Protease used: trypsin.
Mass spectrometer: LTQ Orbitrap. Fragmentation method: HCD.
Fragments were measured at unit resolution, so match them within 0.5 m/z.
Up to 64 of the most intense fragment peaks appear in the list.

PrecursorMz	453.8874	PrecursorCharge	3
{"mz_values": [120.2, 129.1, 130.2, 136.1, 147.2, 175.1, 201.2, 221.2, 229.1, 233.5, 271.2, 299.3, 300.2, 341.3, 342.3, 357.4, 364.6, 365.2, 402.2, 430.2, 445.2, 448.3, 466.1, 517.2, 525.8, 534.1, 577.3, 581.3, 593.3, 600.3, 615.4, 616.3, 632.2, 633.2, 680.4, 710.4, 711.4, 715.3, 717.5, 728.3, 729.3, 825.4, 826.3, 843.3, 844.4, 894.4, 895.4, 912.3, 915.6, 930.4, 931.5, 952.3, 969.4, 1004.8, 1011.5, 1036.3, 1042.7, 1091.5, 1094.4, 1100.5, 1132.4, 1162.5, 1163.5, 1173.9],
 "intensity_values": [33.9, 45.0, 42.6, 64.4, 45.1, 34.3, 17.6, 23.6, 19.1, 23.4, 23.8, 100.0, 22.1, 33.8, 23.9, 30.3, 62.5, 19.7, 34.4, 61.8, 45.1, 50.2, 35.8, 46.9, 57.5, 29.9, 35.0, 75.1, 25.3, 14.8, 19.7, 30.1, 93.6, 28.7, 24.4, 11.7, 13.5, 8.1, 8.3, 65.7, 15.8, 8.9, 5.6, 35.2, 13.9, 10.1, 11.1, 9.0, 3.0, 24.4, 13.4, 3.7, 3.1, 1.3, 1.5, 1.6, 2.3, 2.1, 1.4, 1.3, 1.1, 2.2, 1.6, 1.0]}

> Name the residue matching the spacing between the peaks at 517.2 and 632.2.
A gap of 115.0 fits aspartate (D), residue mass 115.0.

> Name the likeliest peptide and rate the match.
- RAAMSDFDRYK (very strong)

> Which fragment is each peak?
ion	m/z
b3	299.3
b6	632.2
y4	581.3
y5	728.3
imm(Y)	136.1
y5(2+)	364.6
b4	430.2
b9(2+)	525.8
b5	517.2
y1	147.2
a1 or y1-18	129.1
y3 or y7(2+)	466.1
y6	843.3
a4 or y10(3+)	402.2
imm(F)	120.2
b6 13C	633.2
y10-18(2+)	593.3
y7	930.4
a3	271.2
y5 13C	729.3
y6 13C	844.4
y7 13C	931.5
b8	894.4
y6-18	825.4
y9	1132.4

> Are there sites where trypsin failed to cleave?
2 missed: after R1 and R9.

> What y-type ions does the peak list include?
y1, y4, y5, y6, y7 and y9.